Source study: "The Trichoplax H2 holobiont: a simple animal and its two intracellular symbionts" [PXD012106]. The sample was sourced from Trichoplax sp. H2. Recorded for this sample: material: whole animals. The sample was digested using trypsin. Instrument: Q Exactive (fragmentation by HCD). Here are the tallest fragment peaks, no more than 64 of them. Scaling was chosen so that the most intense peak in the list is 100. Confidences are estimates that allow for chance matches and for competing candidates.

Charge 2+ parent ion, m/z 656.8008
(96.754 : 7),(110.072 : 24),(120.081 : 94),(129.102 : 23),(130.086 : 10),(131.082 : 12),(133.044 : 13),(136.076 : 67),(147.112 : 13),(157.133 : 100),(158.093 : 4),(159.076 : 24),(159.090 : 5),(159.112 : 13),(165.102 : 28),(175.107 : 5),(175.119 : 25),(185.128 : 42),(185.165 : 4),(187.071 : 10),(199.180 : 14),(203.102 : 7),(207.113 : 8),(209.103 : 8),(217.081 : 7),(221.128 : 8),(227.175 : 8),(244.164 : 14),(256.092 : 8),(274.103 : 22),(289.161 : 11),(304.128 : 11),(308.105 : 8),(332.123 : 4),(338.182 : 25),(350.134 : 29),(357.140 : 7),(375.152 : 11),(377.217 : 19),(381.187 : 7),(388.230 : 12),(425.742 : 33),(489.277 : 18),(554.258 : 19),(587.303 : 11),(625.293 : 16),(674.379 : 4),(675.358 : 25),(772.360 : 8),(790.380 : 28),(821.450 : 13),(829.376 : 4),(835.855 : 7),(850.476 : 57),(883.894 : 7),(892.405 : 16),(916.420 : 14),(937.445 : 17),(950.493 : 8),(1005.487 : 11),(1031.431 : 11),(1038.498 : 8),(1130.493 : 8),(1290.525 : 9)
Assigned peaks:
| m/z | ion |
|---|---|
| 175.119 | y1 +R |
| 289.161 | y2 +N |
| 388.230 | y3 +V |
| 489.277 | y4 +T |
| 675.358 | y5 +W |
| 338.182 | y5 2+ |
| 790.380 | y6 +D |
| 937.445 | y7 +F |
| 1038.498 | y8 +T |
| 159.076 | b2 +TG |
| 274.103 | b3 +D |
| 375.152 | b4 +T |
| 158.093 | y1-NH3 |
| 256.092 | b3-H2O |
| 357.140 | b4-H2O |
| 131.082 | a2 |
| 120.081 | immonium F |
| 159.090 | immonium W |
Putative peptide: TGDTFDWTVNR isolated at M+1
Probability: 90%
Runners-up: none in contention
Mods: none
Calculated monoisotopic mass: 1310.5891 Da
Explained intensity: 32%
Order taken from the database: T1-G2